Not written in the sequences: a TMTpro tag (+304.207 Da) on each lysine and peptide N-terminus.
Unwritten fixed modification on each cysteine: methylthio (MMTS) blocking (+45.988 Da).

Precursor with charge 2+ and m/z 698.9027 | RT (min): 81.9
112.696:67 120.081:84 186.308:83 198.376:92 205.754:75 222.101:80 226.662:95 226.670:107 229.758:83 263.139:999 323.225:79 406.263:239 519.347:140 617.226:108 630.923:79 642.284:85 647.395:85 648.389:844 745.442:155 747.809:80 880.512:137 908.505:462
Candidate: TLEPYILPF
Confidence: 0.99
Elemental formula: C63[13C]7H106N10[15N]2O17
Calculated mass: 1395.7974 Da
Explained intensity: 72%
Backbone bonds with an ion: 6 of 8
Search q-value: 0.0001
From protein: Structural maintenance of chromosomes flexible hinge domain-containing protein 1 (SMCHD1, A6NHR9)
Species: Homo sapiens
Interpreted peaks: y2 (263.14), b1 (406.26), b2 (519.35), b3 (648.39), b4 (745.44), b5 (908.51), a5 (880.51), immonium F (120.08)

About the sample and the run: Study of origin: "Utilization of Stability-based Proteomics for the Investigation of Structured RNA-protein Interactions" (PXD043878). The biological material was derived from Homo sapiens. Conditions of this sample: strain: LNCaP; material: nuclear lysate. The digestion used trypsin. The instrument was Orbitrap Exploris 480, and the fragmentation method was HCD.